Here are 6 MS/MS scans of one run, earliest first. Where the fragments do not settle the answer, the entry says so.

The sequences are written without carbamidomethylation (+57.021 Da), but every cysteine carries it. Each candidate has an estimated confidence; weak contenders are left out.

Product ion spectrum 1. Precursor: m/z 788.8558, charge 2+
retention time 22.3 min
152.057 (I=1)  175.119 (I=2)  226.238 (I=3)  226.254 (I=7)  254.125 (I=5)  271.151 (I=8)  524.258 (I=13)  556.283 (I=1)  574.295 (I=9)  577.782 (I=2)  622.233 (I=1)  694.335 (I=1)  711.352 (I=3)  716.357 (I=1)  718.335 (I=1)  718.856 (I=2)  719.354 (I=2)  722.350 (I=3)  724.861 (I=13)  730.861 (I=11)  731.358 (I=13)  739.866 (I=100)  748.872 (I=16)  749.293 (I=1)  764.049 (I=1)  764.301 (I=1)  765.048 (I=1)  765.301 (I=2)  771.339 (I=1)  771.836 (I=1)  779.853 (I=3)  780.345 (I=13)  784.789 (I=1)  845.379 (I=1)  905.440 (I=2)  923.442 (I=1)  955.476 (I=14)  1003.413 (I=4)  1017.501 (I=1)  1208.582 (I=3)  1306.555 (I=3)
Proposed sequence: NRPSS[Phospho]PFHPSQSR, 85% or NRPS[Phospho]SPFHPSQSR, 5%
Localization is not certain.
Share of listed intensity explained: 67% | Neutral mass: 1575.697 Da
Peak annotations, taking the likeliest candidate: y(1) = 175.119, b(2)-NH3 = 254.125, b(2) = 271.151, b(5)-H3PO4 = 524.258, y(5)-H2O = 556.283, y(5) = 574.295, b(5) = 622.233, y(6) = 711.352, prec-H3PO4 2+ = 739.866, prec-H2O 2+ = 779.853, prec-NH3 2+ = 780.345, b(8)-H3PO4 = 905.440, y(8) = 955.476, b(8) = 1003.413, y(11)-H3PO4 = 1208.582, y(11) = 1306.555

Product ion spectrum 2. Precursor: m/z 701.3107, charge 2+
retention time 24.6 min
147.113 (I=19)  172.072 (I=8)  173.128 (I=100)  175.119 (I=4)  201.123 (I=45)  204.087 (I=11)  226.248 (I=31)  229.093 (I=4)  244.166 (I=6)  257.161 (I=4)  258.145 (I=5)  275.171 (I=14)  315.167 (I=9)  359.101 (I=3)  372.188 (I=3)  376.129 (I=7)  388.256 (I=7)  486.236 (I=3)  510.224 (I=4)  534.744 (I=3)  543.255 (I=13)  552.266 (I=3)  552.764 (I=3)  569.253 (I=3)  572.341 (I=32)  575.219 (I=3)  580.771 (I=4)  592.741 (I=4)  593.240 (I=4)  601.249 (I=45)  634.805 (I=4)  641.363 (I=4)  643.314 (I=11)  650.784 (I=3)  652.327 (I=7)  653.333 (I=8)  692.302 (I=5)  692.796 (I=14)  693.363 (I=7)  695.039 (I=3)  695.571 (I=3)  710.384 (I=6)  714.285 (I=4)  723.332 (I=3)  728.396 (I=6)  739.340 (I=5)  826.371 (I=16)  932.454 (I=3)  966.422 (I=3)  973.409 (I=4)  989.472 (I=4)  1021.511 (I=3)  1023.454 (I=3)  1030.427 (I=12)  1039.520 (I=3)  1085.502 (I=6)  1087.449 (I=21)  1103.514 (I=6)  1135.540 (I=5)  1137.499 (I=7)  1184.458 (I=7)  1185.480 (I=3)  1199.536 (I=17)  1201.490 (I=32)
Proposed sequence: TVNGGM[Oxidation]SS[Phospho]PSLQK, 98%
Share of listed intensity explained: 72% | Neutral mass: 1400.607 Da
Peak annotations: y(1) = 147.113, int. NG = 172.072, a(2) = 173.128, b(2) = 201.123, int. NGG = 229.093, y(2)-H2O = 257.161, y(2)-NH3 = 258.145, y(2) = 275.171, b(3) = 315.167, b(4) = 372.188, int. NGGM[Oxidation] = 376.129, y(3) = 388.256, y(11)-H3PO4 2+ = 552.266, y(11)-H3PO4 2+ isotope = 552.764, y(11)-CH4SO 2+ = 569.253, y(5) = 572.341, y(11)-NH3 2+ = 592.741, y(11)-NH3 2+ isotope = 593.240, y(11) 2+ = 601.249, y(6)-H3PO4 = 641.363, y(12) 2+ = 650.784, prec-H2O 2+ = 692.302, prec-NH3 2+ = 692.796, y(7)-H3PO4 = 728.396, y(6) = 739.340, y(7) = 826.371, y(9)-H3PO4 = 932.454, y(8) = 973.409, y(10)-H3PO4 = 989.472, y(10)-CH4SO = 1023.454, y(9) = 1030.427, y(10) = 1087.449, y(11)-H3PO4 = 1103.514, y(11)-CH4SO = 1137.499, y(11)-NH3 = 1184.458, y(11) = 1201.490

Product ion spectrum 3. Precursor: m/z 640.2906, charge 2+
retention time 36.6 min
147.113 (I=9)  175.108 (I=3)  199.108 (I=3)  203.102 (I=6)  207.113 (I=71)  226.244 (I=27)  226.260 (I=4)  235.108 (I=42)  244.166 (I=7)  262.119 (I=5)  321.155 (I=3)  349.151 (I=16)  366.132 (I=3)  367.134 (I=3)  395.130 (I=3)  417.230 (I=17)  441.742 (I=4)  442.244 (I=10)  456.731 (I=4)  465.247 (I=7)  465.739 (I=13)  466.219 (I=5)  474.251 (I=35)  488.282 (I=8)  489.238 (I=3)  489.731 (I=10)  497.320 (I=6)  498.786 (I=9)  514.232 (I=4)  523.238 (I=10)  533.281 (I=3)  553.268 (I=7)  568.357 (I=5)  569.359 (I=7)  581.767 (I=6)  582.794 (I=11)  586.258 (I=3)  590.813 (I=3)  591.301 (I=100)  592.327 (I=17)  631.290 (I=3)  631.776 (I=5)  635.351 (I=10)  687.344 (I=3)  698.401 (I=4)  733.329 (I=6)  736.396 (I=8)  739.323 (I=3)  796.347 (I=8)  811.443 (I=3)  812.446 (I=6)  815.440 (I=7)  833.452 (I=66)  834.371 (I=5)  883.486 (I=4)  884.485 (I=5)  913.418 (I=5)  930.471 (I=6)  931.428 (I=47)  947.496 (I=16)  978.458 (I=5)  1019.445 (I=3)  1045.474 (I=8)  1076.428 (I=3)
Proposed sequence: SFNPTFGSS[Phospho]KK, 50% or SFNPTFGS[Phospho]SKK, 45%
Localization is not certain.
Neutral mass: 1278.567 Da
Peak annotations, taking the likeliest candidate: y(1) = 147.113, int. PT = 199.108, a(2) = 207.113, b(2) = 235.108, int. FN = 262.119, a(3) = 321.155, b(3) = 349.151, y(8)-H3PO4 2+ = 417.230, y(8) 2+ = 466.219, y(9)-H3PO4 2+ = 474.251, y(5)-H3PO4 = 488.282, y(9)-H2O 2+ = 514.232, y(9) 2+ = 523.238, y(5) = 586.258, prec-H3PO4 2+ = 591.301, prec-H2O 2+ = 631.290, prec-NH3 2+ = 631.776, y(6)-H3PO4 = 635.351, y(6) = 733.329, y(7)-H3PO4 = 736.396, y(8)-H3PO4 = 833.452, y(7) = 834.371, y(8)-H2O = 913.418, y(8) = 931.428, y(9)-H3PO4 = 947.496, y(9) = 1045.474

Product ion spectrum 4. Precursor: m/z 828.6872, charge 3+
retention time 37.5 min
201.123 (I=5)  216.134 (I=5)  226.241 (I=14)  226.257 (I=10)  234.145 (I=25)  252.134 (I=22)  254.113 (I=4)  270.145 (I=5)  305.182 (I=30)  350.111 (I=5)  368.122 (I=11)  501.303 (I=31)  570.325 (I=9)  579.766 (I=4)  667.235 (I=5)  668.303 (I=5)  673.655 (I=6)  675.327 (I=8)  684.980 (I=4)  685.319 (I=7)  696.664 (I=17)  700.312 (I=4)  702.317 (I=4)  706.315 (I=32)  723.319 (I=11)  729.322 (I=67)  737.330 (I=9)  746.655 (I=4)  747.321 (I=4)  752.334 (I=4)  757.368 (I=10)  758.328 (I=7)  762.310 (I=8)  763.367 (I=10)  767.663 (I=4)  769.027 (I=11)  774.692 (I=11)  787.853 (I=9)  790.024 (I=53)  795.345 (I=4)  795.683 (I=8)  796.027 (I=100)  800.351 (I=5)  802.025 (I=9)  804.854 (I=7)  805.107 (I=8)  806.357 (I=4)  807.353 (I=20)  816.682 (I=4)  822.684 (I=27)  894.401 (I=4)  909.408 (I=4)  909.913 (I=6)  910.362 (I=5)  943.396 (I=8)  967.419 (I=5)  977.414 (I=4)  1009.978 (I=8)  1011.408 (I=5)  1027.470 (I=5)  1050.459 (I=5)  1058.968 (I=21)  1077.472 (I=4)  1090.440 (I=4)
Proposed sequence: LSS[Phospho]PSDKDTPSMNTM[Oxidation]KS[Phospho]PVASK, 65% or LSS[Phospho]PSDKDTPSM[Oxidation]NTMKS[Phospho]PVASK, 20%
Localization is not certain.
Neutral mass: 2483.040 Da
Peak annotations, taking the likeliest candidate: b(2) = 201.123, y(2)-H2O = 216.134, y(2) = 234.145, b(3)-H3PO4 = 270.145, y(3) = 305.182, b(3)-H2O = 350.111, b(3) = 368.122, y(5) = 501.303, y(6)-H3PO4 = 570.325, y(10) 2+ = 579.766, b(6) = 667.235, y(6) = 668.303, y(19) 3+ = 706.315, y(13) 2+ = 737.330, b(14)-H2O 2+ = 762.310, y(14) 2+ = 787.853, prec-H3PO4 3+ = 796.027, prec-CH4SO 3+ = 807.353, prec-H2O 3+ = 822.684, y(16) 2+ = 909.408, y(16) 2+ isotope = 909.913, b(8) = 910.362, b(17)-H3PO4 2+ = 943.396, y(19)-H3PO4 2+ = 1009.978, b(9) = 1011.408, y(19)-NH3 2+ = 1050.459, y(19) 2+ = 1058.968, b(19) 2+ = 1090.440

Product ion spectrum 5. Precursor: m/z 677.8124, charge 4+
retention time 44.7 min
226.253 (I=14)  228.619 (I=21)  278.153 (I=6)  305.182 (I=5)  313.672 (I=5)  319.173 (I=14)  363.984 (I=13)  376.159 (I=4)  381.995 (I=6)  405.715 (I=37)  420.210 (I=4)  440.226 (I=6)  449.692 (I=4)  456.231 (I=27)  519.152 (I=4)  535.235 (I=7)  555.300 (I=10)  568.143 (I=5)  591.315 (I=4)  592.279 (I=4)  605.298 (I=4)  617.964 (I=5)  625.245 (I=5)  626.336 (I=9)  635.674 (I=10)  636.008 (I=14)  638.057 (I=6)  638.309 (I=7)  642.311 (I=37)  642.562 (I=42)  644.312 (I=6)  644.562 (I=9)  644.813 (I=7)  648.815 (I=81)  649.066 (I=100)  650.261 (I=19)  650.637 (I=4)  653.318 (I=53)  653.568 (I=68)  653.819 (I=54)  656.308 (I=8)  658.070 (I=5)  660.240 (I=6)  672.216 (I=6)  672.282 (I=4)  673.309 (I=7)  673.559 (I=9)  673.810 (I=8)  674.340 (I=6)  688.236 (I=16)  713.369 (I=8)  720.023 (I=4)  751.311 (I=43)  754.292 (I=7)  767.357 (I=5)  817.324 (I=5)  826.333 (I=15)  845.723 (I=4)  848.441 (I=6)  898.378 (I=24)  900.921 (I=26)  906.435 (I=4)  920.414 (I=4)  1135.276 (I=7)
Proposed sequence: SSSECHPLPRPPTSPTS[Phospho]PSAVHGSR, 95%
Share of listed intensity explained: 44% | Neutral mass: 2707.220 Da
Peak annotations: y(4) 2+ = 228.619, y(5) 2+ = 278.153, y(6) 2+ = 313.672, y(3) = 319.173, y(8) 2+ = 405.715, y(9)-H3PO4 2+ = 440.226, b(8) 2+ = 449.692, y(4) = 456.231, y(5) = 555.300, y(6) = 626.336, prec-H3PO4 4+ = 653.318, prec-H3PO4 4+ isotope = 653.568, prec-H3PO4 4+ 2nd isotope = 653.819, a(6) = 660.240, prec-NH3 4+ = 673.559, prec-NH3 4+ isotope = 673.810, y(19) 3+ = 674.340, b(6) = 688.236, y(7) = 713.369, y(20) 3+ = 720.023, b(14) 2+ = 767.357, b(8) = 898.378, b(17)-H3PO4 2+ = 900.921

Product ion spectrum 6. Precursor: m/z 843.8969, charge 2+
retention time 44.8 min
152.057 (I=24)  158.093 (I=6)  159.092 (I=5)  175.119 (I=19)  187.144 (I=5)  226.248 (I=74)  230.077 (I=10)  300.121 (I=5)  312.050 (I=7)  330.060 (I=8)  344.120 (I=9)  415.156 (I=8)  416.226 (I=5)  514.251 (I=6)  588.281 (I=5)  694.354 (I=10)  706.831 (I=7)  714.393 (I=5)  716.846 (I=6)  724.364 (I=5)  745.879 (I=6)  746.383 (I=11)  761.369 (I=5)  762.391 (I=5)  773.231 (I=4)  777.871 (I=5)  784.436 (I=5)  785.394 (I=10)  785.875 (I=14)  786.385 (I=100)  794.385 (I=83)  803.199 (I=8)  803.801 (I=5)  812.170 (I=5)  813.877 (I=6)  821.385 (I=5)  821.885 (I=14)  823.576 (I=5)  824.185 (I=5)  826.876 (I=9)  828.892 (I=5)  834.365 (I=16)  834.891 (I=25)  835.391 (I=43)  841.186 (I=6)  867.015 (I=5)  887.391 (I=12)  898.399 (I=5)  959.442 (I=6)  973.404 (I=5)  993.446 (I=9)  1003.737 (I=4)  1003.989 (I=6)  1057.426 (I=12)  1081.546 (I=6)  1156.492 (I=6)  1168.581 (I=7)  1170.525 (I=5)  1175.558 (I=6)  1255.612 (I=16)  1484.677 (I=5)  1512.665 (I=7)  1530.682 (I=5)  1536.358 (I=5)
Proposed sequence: DNNASSFTRPTSSFR, 90%
Share of listed intensity explained: 37% | Neutral mass: 1685.779 Da
Peak annotations: y(1)-NH3 = 158.093, y(1) = 175.119, b(2) = 230.077, b(3) = 344.120, b(4) = 415.156, y(6) = 694.354, y(14)-NH3 2+ = 777.871, y(14) 2+ = 786.385, prec-H2O 2+ = 834.891, prec-NH3 2+ = 835.391, b(9) = 993.446, y(9)-NH3 = 1081.546, y(10)-NH3 = 1168.581, y(11)-NH3 = 1255.612, a(14) = 1484.677, b(14) = 1512.665

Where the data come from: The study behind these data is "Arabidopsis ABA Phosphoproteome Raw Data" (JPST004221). Organism(s): Arabidopsis thaliana. The peptides result from digestion with trypsin. Which instrument and fragmentation? Q Exactive and HCD.